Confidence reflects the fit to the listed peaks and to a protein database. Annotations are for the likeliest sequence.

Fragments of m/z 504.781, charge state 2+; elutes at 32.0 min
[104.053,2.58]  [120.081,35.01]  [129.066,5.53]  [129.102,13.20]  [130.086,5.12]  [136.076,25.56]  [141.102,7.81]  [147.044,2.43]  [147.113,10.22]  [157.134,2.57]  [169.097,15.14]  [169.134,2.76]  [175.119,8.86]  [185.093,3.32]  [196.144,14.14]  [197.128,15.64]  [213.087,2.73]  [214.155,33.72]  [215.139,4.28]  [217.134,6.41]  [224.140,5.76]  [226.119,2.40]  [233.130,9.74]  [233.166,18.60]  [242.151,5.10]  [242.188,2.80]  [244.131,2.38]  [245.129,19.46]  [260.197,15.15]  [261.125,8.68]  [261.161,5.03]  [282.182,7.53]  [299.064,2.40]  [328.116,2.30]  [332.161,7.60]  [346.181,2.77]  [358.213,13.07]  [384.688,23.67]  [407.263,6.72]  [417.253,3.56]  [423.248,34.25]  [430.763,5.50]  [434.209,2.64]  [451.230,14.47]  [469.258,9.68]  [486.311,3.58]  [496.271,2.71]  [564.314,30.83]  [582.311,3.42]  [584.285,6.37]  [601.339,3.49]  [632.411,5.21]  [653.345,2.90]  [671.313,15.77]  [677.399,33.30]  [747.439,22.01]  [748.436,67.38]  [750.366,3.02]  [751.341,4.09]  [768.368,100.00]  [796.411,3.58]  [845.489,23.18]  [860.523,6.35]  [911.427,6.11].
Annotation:
ion	m/z
y1	175.119
y3	451.230
y4	564.314
y5	677.399
y6	748.436
y7	845.489
y7^2+	423.248
b2	261.125
b3	332.161
a2	233.130
precursor-NH3^2+	496.271
int(PAI)	282.182
Imm-F	120.081
Imm-Y	136.076
Proposed peptides:
- YPAIIFER [secure, 99%]
Mods: none; Chemical formula: C49H73N11O12; Theoretical neutral mass: 1007.5440 Da; Share of listed intensity explained: 39%; Backbone bonds with an ion: 6 of 7; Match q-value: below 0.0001; Taxon: Cellulophaga lytica; Residues whose order the peaks leave open: F6-E7
Probably mixed in: QIPSDFFR [z=2] - b2 242.151, y3 469.258, y4 584.285, y5 671.313, y6 768.368

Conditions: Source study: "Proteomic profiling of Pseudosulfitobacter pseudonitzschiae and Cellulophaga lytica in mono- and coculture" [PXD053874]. The study covers Cellulophaga lytica and Pseudosulfitobacter pseudonitzschiae. Experimental condition: material: cells from agar colonies; medium: RMAR agar (1.2% agar). Cleaved with trypsin. The instrument in this experiment was Orbitrap Exploris 480; ions were fragmented by HCD.